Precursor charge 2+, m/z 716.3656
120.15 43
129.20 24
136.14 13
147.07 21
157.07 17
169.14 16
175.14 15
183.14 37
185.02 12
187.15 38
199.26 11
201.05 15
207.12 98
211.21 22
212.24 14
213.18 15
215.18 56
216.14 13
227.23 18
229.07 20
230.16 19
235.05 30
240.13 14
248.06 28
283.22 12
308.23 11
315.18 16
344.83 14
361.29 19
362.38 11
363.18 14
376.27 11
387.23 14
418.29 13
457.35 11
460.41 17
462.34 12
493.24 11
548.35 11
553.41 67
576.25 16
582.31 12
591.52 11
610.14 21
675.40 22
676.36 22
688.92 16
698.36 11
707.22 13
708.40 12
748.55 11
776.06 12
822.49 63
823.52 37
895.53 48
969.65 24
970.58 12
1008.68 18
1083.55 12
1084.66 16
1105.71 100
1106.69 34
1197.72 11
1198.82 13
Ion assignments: y1 +K = 147.07 | y2 +T = 248.06 | y3 +L = 361.29 | y4 +V = 460.41 | y6 +TN = 675.40 | y7 +F = 822.49 | y8 +F = 969.65 | y9 +N = 1083.55 | y10 +N = 1197.72 | b2 +SF = 235.05 | b5 +NNF = 610.14 | a2 = 207.12 | a5 = 582.31 | prec-H2O++ = 707.22 | imm. F = 120.15 | y7 isotope = 823.52 | y8 isotope = 970.58
ID: SFNNFFTNVLTK
Certainty: confident
Modifications: none | Mass error: -1.9 ppm | Intensity explained: 34% | Bonds covered: 9 of 11 | Measured neutral mass: 1430.717 Da

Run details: Sample source (organism): Buchnera aphidicola str. APS (Acyrthosiphon pisum). The sample: strain: APS (symbiont of Acyrthosiphon pisum); material: Buchnera cells isolated from pea aphids; host: Acyrthosiphon pisum line LSR1, 4th instar. Enzyme used for proteolysis: trypsin. Run on Orbitrap Fusion. MS2 resolution: low (0.5 m/z tolerance).